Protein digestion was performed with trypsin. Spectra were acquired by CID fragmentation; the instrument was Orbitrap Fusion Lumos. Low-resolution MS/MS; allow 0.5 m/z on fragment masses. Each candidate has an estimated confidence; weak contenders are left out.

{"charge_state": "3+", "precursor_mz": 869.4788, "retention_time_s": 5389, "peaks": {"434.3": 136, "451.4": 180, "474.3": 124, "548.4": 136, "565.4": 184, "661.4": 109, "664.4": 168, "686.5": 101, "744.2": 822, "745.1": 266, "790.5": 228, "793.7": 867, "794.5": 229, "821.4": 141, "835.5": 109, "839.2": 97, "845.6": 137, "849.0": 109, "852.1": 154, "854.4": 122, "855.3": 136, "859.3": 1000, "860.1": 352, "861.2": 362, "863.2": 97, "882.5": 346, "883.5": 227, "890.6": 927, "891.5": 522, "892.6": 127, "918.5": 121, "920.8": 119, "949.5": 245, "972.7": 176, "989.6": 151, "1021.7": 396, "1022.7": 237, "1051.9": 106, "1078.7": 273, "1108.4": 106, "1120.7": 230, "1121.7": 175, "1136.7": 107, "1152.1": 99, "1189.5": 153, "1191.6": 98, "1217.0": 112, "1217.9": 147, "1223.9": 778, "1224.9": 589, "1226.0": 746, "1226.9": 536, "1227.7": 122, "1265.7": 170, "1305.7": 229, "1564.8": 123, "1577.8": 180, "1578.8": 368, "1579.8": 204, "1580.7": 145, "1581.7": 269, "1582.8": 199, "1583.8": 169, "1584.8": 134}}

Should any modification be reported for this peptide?
Yes, this peptide carries a TMTpro tag on the N-terminus, a TMTpro tag on K7 and a TMTpro tag on K15.

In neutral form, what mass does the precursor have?
Take the m/z, subtract 1.00728, multiply what remains by 3, and you get 2605.415 Da.

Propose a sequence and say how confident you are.
[TMTpro]-SIMMDGK[TMTpro]DVMPEVNK[TMTpro] [confident, 99%]

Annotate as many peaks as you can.
* 451.4 = y1
* 548.4 = y2-NH3
* 565.4 = y2
* 664.4 = y3
* 686.5 = b7^2
* 744.2 = b8^2
* 793.7 = b9^2
* 859.3 = b10^2
* 863.2 = y10^2
* 882.5 = b5
* 883.5 = b5+i
* 890.6 = y5
* 891.5 = y5+i
* 920.8 = y11^2
* 1021.7 = b13^2 or y6
* 1051.9 = y13^2
* 1078.7 = b14^2
* 1108.4 = y14^2
* 1120.7 = y7
* 1121.7 = y7+i

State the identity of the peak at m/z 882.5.
Peak at m/z 882.5, assigned b5: the first 5 residues (SIMMD), charge 1+.

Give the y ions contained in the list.
y1, y2, y3, y5, y7, y10, y11, y13 and y14.